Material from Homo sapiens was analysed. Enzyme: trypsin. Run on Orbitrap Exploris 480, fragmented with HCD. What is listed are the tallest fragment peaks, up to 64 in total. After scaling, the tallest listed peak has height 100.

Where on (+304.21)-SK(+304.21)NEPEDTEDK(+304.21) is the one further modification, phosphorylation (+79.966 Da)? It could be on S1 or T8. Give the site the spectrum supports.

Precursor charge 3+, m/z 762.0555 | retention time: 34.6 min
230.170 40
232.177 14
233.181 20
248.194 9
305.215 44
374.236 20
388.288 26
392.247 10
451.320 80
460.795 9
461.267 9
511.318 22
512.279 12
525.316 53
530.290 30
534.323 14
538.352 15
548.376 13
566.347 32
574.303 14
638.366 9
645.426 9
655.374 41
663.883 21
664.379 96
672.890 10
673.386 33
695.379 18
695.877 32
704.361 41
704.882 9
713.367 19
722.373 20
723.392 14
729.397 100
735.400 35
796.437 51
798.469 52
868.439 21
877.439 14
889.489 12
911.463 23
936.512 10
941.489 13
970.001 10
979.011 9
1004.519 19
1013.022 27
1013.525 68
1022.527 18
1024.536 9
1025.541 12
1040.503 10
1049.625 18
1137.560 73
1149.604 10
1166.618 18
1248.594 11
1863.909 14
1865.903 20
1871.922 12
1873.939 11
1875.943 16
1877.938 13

S1 fits y4 at 796.437, y5 at 911.463 and y7 at 1137.560; the alternative, T8, fails to. With the modification at S1, the peptide reads (+304.21)-S(+79.97)K(+304.21)NEPEDTEDK(+304.21).

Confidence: 99%
Assigned peaks:
- y1, 451.320
- y2, 566.347
- y4, 796.437
- y5, 911.463
- y6, 1040.503
- y7, 1137.560
- b4++, 574.303
- y8-H2O, 1248.594
- b3-H3PO4++, 460.795
- b4-H3PO4, 1049.625
- b4-H3PO4++, 525.316
- b6-H3PO4++, 638.366
- b7-H3PO4++, 695.877
- b10-H3PO4++, 868.439
- prec-H3PO4+++, 729.397
- cleaved tag, 305.215